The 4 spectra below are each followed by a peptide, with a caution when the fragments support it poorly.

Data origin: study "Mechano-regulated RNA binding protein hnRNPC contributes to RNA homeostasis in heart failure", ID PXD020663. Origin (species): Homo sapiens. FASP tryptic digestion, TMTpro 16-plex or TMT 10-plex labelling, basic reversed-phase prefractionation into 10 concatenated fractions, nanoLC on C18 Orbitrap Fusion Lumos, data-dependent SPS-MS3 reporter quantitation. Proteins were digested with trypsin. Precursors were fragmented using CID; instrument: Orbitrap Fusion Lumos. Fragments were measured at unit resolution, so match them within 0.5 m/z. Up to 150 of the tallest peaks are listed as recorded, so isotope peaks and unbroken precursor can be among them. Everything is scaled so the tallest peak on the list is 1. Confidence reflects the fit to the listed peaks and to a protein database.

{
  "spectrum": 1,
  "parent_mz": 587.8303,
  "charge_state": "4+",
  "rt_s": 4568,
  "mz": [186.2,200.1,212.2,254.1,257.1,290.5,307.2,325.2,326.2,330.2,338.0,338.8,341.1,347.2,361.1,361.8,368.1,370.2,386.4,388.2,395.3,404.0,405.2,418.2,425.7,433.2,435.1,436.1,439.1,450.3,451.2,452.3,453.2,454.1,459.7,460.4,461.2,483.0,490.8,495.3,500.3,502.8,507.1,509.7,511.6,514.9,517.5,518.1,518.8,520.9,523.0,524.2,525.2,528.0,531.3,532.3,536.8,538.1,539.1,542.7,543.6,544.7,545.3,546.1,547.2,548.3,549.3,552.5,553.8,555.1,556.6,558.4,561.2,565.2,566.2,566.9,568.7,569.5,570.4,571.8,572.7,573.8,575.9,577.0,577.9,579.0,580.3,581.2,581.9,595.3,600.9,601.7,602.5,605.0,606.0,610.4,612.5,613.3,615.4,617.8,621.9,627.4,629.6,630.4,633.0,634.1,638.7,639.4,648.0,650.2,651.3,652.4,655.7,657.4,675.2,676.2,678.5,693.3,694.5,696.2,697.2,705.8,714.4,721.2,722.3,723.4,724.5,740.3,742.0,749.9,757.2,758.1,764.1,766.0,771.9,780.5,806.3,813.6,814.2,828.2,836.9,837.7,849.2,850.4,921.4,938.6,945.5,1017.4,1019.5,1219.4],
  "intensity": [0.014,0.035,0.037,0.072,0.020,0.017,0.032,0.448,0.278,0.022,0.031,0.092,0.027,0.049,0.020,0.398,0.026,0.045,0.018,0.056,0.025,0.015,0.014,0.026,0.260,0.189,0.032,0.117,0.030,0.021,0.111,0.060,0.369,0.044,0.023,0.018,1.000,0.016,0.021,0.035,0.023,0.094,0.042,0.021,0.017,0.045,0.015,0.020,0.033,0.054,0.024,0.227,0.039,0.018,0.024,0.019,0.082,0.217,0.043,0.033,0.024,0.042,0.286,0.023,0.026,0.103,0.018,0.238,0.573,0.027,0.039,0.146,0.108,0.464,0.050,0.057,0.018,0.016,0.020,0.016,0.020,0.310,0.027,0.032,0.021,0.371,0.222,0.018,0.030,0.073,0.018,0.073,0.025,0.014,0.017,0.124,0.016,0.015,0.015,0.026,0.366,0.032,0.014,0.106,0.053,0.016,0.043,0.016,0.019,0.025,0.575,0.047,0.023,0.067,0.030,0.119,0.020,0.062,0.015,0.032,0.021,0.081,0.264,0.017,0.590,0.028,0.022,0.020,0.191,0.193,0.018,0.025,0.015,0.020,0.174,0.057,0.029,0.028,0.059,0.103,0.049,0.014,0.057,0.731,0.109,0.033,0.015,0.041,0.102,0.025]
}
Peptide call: unassigned

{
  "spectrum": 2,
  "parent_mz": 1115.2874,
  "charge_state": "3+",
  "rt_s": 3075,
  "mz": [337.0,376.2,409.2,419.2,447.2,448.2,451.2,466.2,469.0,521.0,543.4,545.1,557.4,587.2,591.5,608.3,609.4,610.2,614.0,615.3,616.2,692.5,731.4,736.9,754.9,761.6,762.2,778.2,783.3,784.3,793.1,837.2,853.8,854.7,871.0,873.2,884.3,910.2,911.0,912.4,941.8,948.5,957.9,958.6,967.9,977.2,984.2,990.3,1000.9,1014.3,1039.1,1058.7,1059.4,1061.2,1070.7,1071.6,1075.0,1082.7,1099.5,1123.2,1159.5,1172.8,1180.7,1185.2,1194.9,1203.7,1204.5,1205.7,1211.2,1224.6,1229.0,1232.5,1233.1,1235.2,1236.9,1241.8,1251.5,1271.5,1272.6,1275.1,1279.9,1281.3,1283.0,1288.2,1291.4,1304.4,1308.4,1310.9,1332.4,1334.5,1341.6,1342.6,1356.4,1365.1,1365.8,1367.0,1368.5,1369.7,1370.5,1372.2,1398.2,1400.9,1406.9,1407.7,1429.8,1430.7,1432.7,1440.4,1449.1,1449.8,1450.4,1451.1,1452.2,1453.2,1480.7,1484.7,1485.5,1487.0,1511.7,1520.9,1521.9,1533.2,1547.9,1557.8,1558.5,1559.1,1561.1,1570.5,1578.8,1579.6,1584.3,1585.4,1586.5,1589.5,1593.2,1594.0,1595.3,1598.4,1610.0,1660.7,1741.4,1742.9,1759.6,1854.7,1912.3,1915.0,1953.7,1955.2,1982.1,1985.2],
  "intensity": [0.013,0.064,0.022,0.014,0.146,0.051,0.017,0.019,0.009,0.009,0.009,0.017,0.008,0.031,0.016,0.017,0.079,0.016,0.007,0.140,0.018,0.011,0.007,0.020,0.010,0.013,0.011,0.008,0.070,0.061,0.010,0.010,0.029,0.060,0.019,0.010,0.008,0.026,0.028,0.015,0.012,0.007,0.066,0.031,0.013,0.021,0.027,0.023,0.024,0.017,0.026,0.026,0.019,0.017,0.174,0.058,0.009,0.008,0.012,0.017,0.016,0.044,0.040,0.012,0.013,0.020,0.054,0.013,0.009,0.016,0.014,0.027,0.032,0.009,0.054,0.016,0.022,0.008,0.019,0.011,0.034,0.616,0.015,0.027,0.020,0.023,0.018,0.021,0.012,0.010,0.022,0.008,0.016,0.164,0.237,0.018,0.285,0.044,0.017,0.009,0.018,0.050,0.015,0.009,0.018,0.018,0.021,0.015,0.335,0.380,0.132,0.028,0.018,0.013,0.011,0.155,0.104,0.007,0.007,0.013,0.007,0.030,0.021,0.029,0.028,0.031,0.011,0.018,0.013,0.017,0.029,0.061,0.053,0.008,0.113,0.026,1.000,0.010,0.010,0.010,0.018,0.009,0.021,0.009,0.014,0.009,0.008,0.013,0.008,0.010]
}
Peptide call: [+304.2071]-AAPAPAPPPEPER[+0.9840]PK[+304.2071]EVEFDASK[+304.2071] (0.40)
Fragment assignments: y3 +ASK[+304.2071] at 609.4; y11 2+ at 957.9; y13 2+ +PE at 1070.7; y16 2+ +PPE at 1232.5; y17 2+ +P at 1281.3; y19 2+ +PA at 1365.1; y20 2+ +A at 1400.9; y21 2+ +P at 1449.8; y22 2+ +A at 1484.7; y22 3+ at 990.3; b1 +[+304.2071]-A at 376.2; b2 +A at 447.2; b4 +PA at 615.3; b6 +PA at 783.3; b10 at 1203.7; b15 2+ at 1058.7; b17 2+ +EV at 1172.8; b19 2+ +EF at 1310.9; b20 2+ +D at 1368.5; b2 isotope at 448.2; y3 isotope at 610.2; b4 isotope at 616.2

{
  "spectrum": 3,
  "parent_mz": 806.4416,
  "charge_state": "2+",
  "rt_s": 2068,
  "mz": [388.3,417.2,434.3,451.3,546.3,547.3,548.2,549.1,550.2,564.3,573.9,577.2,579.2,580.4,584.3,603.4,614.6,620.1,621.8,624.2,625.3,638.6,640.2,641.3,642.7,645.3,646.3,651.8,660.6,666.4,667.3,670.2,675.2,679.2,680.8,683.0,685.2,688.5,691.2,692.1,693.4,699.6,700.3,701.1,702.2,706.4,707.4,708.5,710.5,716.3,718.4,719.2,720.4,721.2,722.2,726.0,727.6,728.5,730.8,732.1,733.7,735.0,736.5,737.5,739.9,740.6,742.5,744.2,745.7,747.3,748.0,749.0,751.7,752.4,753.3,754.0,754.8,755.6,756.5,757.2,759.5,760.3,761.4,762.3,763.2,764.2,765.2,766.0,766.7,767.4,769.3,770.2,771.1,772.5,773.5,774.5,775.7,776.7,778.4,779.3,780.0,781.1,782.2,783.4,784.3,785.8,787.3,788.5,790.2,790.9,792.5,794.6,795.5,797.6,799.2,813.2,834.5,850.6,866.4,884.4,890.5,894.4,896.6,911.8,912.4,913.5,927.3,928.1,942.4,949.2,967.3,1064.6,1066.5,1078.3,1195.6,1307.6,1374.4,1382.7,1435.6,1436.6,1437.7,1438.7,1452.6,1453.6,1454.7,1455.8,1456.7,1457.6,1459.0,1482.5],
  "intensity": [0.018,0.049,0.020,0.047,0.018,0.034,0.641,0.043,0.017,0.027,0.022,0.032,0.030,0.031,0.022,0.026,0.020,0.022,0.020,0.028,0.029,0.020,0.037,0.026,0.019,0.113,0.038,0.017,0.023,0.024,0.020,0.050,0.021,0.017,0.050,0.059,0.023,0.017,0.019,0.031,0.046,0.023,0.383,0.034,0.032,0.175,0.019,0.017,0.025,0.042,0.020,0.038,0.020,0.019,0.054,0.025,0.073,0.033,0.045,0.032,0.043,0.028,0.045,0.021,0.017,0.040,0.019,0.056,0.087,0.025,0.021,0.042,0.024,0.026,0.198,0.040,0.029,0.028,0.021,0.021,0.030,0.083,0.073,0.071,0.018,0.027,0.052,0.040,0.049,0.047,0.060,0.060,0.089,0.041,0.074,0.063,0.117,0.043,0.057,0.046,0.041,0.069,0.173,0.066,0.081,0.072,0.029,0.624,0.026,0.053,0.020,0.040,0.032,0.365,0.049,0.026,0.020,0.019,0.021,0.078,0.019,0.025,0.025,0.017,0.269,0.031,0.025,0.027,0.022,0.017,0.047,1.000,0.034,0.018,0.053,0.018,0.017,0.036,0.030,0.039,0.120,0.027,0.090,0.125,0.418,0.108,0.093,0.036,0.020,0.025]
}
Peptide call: K[+304.2071]DHNIPGELER (0.85)
PTMs: a TMTpro tag on K1
Elemental formula: C63[13C]7H115N19[15N]2O22
Mass error: -0.9 ppm
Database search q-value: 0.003
Fragment assignments: y3 +LER at 417.2; y6 +PGE at 700.3; y9 +HNI at 1064.6; b2 +K[+304.2071]D at 548.2; b5 +HNI at 912.4; b7 +PG at 1066.5; b8 +E at 1195.6; b10 +LE at 1437.7; b4-NH3 at 782.2; b5-H2O at 894.4; precursor-H2O 2+ at 797.6; b2 isotope at 549.1; b4-NH3 isotope at 783.4; b5 isotope at 913.5; b10 isotope at 1438.7

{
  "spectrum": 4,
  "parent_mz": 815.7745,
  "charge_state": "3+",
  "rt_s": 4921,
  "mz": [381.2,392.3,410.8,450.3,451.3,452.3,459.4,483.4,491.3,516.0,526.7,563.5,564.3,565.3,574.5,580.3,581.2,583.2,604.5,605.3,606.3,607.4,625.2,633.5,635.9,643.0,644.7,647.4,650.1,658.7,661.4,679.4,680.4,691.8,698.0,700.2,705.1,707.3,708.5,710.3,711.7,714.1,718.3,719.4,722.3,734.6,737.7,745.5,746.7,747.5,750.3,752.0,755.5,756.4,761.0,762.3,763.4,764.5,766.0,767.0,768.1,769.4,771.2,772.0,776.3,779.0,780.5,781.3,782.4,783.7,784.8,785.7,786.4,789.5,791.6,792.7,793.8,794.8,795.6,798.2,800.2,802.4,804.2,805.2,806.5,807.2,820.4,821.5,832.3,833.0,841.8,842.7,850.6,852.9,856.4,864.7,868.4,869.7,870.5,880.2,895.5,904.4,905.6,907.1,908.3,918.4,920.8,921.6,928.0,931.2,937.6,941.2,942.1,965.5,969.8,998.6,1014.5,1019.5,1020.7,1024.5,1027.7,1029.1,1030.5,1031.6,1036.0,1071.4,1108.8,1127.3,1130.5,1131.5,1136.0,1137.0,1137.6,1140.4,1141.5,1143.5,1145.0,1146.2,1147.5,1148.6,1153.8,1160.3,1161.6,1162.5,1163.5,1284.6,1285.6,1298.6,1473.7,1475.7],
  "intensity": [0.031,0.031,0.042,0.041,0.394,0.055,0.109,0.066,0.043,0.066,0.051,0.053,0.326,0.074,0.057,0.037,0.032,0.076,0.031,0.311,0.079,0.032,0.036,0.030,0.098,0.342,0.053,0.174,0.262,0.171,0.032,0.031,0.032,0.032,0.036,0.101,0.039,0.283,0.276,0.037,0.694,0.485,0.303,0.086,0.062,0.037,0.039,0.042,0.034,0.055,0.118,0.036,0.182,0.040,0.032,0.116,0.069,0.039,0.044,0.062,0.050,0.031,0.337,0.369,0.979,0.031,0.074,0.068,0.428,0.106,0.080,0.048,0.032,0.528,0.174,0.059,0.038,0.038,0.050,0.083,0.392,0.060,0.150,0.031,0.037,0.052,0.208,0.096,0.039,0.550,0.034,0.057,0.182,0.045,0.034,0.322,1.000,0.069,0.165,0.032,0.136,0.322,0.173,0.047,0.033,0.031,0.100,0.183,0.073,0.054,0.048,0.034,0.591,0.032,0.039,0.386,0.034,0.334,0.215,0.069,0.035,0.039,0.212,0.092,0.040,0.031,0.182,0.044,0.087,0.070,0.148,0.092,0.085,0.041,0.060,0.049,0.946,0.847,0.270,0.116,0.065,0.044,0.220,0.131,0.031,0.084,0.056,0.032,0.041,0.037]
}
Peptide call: [+304.2071]-SVSELPIMHQDWLN[-17.0265]GK[+304.2071] (0.70)
Fragment assignments: y1 +K[+304.2071] at 451.3; y3 +N[-17.0265]G at 605.3; y4 +L at 718.3; y5 +W at 904.4; y6 +D at 1019.5; y7 +Q at 1147.5; y8 +H at 1284.6; y8 2+ at 643.0; y9 2+ +M at 708.5; y12 2+ +LPI at 870.5; b1 +[+304.2071]-S at 392.3; b4 +VSE at 707.3; b5 +L at 820.4; b6 2+ +P at 459.4; b7 +I at 1030.5; b8 +M at 1161.6; b9 +H at 1298.6; b9 2+ at 650.1; b10 2+ +Q at 714.1; b11 2+ +D at 771.2; b12 2+ +W at 864.7; b13 2+ +L at 920.8; y7-NH3 at 1130.5; b5-H2O at 802.4; b11-H2O 2+ at 762.3; y1 isotope at 452.3; y3 isotope at 606.3; y4 isotope at 719.4; b5 isotope at 821.5; y5 isotope at 905.6; y6 isotope at 1020.7; b7 isotope at 1031.6; y7-NH3 isotope at 1131.5; y7 isotope at 1148.6; b8 isotope at 1162.5; y8 isotope at 1285.6